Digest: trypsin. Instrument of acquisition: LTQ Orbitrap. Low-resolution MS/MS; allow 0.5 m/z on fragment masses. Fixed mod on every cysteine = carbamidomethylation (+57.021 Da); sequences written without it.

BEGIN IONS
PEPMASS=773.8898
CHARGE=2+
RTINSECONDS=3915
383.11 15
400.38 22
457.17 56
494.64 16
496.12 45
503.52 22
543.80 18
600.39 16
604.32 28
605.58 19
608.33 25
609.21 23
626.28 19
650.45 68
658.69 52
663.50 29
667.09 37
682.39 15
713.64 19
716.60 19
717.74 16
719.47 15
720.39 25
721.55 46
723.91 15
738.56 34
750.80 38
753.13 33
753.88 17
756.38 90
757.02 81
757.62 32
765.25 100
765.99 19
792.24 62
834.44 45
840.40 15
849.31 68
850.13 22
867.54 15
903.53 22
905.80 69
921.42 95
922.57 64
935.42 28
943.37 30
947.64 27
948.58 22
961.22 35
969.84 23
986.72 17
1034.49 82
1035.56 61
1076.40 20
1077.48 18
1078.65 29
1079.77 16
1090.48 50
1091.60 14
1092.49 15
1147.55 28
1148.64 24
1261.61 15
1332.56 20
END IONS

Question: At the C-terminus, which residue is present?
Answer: Lysine, K.

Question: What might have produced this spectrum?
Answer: TIANLIEECGGLEK
Confidence: 99%

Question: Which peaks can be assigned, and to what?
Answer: 503.52: y5+; 663.50: y6+; 792.24: y7+; 921.42: y8+; 1034.49: y9+; 1147.55: y10+; 1261.61: y11+; 1332.56: y12+; 667.09: y12++; 400.38: b4+; 626.28: b6+; 383.11: b4-NH3+; 608.33: b6-H2O+; 867.54: b8-NH3+; 765.25: parent-H2O++; 922.57: y8+ M+1; 1035.56: y9+ M+1; 1148.64: y10+ M+1